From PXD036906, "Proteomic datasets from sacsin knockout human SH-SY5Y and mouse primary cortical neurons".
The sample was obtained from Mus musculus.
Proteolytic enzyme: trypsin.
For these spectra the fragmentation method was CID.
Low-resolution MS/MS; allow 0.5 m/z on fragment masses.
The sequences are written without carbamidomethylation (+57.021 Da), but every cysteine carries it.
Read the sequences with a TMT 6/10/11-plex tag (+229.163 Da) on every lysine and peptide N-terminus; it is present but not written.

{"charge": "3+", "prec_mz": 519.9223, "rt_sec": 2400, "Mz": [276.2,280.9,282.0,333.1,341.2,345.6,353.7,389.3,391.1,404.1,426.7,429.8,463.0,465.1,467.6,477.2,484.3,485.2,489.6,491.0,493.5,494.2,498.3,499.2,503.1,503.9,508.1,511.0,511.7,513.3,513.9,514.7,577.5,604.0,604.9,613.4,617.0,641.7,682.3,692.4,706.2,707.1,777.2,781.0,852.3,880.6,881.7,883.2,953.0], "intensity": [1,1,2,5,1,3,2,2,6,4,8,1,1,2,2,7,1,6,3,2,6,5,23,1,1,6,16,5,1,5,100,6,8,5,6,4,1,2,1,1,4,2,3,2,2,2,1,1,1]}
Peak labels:
333.1,y3 +GTR
404.1,y4 +A
491.0,y5 +S
706.2,y7 +TN
777.2,y8 +A
389.3,y8^2+
477.2,b6^2+
641.7,b10^2+
494.2,a2
513.9,precursor-H2O^3+
707.1,y7 M+1
Possible sequences:
1. YECVATNSAGTR 99%
Modifications: only the fixed ones | Calculated monoisotopic mass: 1556.7456 Da | Intensity explained: 48% | Backbone bonds with an ion: 7 of 11 | Measured neutral mass: 1556.745 Da